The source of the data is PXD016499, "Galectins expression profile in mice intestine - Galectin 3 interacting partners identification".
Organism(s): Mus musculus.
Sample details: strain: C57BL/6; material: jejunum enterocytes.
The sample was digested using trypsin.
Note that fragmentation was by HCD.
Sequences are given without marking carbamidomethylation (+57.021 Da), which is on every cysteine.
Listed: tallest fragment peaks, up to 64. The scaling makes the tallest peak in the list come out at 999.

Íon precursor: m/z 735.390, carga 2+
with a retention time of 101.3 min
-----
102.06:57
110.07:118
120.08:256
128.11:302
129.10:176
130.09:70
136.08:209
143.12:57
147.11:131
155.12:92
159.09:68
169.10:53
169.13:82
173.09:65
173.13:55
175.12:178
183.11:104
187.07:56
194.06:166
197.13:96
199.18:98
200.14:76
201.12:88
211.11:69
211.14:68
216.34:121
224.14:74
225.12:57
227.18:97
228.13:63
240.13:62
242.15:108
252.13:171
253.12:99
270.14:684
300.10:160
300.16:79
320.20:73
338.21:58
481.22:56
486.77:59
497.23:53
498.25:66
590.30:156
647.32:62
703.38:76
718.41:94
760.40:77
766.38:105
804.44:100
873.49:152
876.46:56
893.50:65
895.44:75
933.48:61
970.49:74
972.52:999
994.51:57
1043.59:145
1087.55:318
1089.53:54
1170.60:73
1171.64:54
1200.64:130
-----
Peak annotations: a1 at 128.11; imm W at 159.09; int PA at 169.10; int AT at 173.09; y1 at 175.12; int NI-CO at 200.14; int NI at 228.13; a2 at 242.15; b2-H2O at 252.13; b2-NH3 at 253.12; b2 at 270.14; y8++ at 486.77; b4 at 498.25; y4 at 590.30; y8 at 972.52; y9 at 1087.55; y10 at 1200.64
Top hit: [Acetyl]-LNIDPATITWQR (confidence 0.70)
Precursor neutral mass: 1468.765 Da